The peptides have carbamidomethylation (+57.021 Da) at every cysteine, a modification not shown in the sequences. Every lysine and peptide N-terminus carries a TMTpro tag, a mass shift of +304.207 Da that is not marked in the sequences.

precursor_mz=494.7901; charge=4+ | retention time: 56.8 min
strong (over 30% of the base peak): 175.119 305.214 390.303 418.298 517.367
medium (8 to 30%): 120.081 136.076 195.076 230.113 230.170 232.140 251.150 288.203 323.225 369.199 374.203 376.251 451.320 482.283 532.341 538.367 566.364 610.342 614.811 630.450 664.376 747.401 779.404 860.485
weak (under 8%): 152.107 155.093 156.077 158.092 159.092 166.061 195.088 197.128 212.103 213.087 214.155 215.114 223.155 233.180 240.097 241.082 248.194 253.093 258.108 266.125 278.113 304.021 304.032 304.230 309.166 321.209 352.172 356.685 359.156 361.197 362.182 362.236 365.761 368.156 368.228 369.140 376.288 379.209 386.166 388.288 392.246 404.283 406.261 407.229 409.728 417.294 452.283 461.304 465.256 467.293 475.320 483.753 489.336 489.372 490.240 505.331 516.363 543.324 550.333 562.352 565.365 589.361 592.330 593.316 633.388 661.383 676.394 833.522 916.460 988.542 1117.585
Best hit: LVLTQEQLHQLHGR
Chance of being right: 99%
PTMs: only the fixed ones
Molecular formula: C81[13C]7H147N25[15N]2O24
Calculated monoisotopic mass: 1975.1288 Da
Precursor mass error: +1.3 ppm
Intensity explained: 57%
Backbone bonds with an ion: 12 of 13
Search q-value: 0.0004
Labelled peaks: 175.119 y1, 232.140 y2, 369.199 y3, 482.283 y4, 610.342 y5, 747.401 y6, 374.203 y6++, 860.485 y7, 988.542 y8, 1117.585 y9, 418.298 b1, 517.367 b2, 630.450 b3, 158.092 y1-NH3, 215.114 y2-NH3, 352.172 y3-NH3, 465.256 y4-NH3, 593.316 y5-NH3, 614.811 y10-NH3++, 390.303 a1, 489.372 a2, 195.088 int. HG, 212.103 int. TQ-H2O, 223.155 int. LH-CO, 230.113 int. TQ, 240.097 int. QE-H2O, 251.150 int. LH, 258.108 int. QE, 266.125 int. HQ, 359.156 int. TQE, 368.156 int. QEQ-H2O, 379.209 int. QLH, 386.166 int. QEQ, 305.214 intact tag

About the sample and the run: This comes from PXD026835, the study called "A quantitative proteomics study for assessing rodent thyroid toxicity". This one is from Rattus norvegicus. Conditions of this sample: strain: Wistar (RjHan:WI), male; material: liver; fraction: 2. Protease: trypsin. Setup: Q Exactive HF, HCD.